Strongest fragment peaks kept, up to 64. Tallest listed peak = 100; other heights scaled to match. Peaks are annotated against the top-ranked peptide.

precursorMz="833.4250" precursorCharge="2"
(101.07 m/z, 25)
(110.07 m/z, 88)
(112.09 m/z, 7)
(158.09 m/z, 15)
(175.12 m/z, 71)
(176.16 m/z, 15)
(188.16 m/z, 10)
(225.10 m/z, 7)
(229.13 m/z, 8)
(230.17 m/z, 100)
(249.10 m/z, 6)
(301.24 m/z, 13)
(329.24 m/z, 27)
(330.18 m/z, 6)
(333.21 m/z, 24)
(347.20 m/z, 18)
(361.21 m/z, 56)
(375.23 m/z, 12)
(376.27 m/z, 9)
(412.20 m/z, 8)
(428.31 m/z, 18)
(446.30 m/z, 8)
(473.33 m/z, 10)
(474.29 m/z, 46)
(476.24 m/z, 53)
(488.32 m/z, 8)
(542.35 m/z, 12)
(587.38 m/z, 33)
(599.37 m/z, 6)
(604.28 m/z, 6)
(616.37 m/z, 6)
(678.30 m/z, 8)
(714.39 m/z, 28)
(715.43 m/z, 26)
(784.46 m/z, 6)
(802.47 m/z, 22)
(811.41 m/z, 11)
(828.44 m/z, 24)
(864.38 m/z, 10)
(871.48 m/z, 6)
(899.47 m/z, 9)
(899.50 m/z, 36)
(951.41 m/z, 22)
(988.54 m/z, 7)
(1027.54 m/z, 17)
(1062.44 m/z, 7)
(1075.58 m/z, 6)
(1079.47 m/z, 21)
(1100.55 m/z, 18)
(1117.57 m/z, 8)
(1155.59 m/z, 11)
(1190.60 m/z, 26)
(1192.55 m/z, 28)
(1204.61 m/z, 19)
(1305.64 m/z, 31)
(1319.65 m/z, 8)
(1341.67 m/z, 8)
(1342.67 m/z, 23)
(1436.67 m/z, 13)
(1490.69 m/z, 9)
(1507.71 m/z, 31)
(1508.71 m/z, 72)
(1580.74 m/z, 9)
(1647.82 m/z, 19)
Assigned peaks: y1 +R = 175.12 | y3 +TA = 347.20 | y4 +E = 476.24 | y6 +SD = 678.30 | y7 +W = 864.38 | y8 +S = 951.41 | y9 +Q = 1079.47 | y10 +L = 1192.55 | y11 +L = 1305.64 | b1 +[TMT6plex]-M = 361.21 | b2 +L = 474.29 | b3 +L = 587.38 | b4 +Q = 715.43 | b5 +S = 802.47 | b6 +W = 988.54 | b7 +S = 1075.58 | b8 +D = 1190.60 | b9 +E = 1319.65 | y1-NH3 = 158.09 | y2-NH3 = 229.13 | y3-NH3 = 330.18 | y9-NH3 = 1062.44 | b5-H2O = 784.46 | a1 = 333.21 | a2 = 446.30 | Q immonium = 101.07 | R-NH3 immonium = 112.09 | tag ion = 230.17
Sequence: [TMT6plex]-MLLQSWSDETAR (confident)
Modified residues: a TMT 6/10/11-plex tag on the N-terminus
Chemical formula: C69[13C]4H117N18[15N]O23S
Monoisotopic mass: 1664.8395 Da
Precursor mass error: -2.4 ppm
Share of listed intensity explained: 53%
From protein: Agenet-like domain-containing protein (NEMVEDRAFT_v1g202420, A7RUN8)
Order taken from the database: T10-A11

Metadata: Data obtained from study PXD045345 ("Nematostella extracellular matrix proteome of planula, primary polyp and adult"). The sample under study is from Nematostella vectensis. Sample conditions: material: decellularized mesoglea (extracellular matrix). Protein cleavage by trypsin. Instrument for these spectra: Q Exactive.